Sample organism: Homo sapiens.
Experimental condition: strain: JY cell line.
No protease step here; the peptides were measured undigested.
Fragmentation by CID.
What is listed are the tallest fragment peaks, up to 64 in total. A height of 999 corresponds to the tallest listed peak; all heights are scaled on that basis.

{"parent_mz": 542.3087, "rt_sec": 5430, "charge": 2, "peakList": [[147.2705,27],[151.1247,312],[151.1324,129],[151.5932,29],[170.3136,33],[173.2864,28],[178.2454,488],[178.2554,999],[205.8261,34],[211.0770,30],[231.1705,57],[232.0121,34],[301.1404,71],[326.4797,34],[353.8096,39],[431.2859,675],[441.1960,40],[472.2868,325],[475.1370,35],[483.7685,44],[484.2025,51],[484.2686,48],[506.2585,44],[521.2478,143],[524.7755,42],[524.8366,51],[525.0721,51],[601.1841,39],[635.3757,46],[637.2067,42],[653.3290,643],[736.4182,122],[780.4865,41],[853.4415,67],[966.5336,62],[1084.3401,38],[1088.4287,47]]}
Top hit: ALYTGFSILV - 99%
Chemical formula: C53H82N10O14; Precursor mass error: +1.5 ppm; Share of listed intensity explained: 34%; Bonds covered: 6 of 9; Neutral mass: 1082.603 Da; Stretches of unproven order: A1-Y3, S7-I8
Interpreted peaks:
231.17 y2+
431.29 y4+
506.26 b5+
635.38 y6+
653.33 b6+
736.42 y7+
853.44 b8+
966.53 b9+